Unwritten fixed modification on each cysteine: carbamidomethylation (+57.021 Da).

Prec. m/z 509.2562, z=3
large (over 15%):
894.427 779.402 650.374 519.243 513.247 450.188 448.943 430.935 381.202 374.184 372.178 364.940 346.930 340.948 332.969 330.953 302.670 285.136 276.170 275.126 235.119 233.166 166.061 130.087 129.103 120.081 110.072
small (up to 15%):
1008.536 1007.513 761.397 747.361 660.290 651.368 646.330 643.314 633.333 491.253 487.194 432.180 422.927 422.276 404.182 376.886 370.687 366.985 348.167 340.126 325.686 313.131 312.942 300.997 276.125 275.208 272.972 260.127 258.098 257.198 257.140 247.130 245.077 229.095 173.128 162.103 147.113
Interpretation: PHHFLDEGGNFKK
Posterior probability: 99%
Chemical formula: C70H100N20O19; Mass error: -0.4 ppm; Cleavages seen: 9 of 12; From protein: Cytochrome P450 2C9 (CYP2C9, P11712); Position in protein: 409-421; Protein's organism: Homo sapiens; Measured neutral mass: 1524.747 Da; Residues the ladder does not order: P1-H2, G8-N10
Peak identities: 110.072 = imm H, 120.081 = imm F, 129.103 = y_1-18, 130.087 = y_1-17, 147.113 = y_1, 229.095 = int. GGN, 235.119 = b_2, 245.077 = int. DE, 247.130 = int. HH-28, 257.140 = int. HF-28, 257.198 = y_2-18, 260.127 = b_4^2, 275.126 = int. HH, 275.208 = y_2, 276.170 = int. FK, 285.136 = int. HF, 325.686 = y_6^2, 372.178 = b_3, 374.184 = b_6^2, 381.202 = y_7-18^2, 422.276 = y_3, 491.253 = a_4, 513.247 = int. HFLD, 519.243 = b_4, 633.333 = y_6-17, 646.330 = y_11^2, 650.374 = y_6, 747.361 = b_6, 761.397 = y_7-18, 779.402 = y_7, 894.427 = y_8, 1007.513 = y_9

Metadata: Species sampled: Homo sapiens. Tandem mass spectra were obtained by HCD.